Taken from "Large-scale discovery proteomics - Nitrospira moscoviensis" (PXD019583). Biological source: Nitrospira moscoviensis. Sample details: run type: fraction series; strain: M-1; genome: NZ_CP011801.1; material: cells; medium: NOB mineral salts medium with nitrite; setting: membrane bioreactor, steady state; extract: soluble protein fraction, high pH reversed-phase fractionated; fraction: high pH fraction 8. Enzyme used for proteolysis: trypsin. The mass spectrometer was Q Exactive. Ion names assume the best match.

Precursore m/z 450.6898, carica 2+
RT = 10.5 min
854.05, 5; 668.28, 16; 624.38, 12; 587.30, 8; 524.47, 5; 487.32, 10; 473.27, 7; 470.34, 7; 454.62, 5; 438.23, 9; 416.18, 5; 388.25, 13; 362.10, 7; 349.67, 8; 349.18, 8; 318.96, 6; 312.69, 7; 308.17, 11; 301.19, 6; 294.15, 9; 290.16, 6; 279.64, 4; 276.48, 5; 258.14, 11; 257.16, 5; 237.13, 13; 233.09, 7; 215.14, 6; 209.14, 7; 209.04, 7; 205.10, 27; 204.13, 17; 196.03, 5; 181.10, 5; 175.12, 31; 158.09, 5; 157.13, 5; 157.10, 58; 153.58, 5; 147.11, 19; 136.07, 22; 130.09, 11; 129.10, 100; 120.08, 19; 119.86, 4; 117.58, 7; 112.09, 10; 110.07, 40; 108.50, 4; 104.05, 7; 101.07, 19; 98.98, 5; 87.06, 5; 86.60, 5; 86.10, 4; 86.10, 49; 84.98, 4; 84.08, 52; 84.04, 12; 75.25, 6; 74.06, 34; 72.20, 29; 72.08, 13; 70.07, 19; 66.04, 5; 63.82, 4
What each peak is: 147.11 y1 +K, 438.23 y3 +YQ, 668.28 y5 +DD, 233.09 b2 +TM, 129.10 y1-18, 130.09 y1-17, 257.16 y2-18, 258.14 y2-17, 74.06 a1, 205.10 a2, 84.04 immonium Q-17, 84.08 immonium K-17, 101.07 immonium Q, 104.05 immonium M, 136.07 immonium Y
Match: TMDDYQK
Confidence: 75%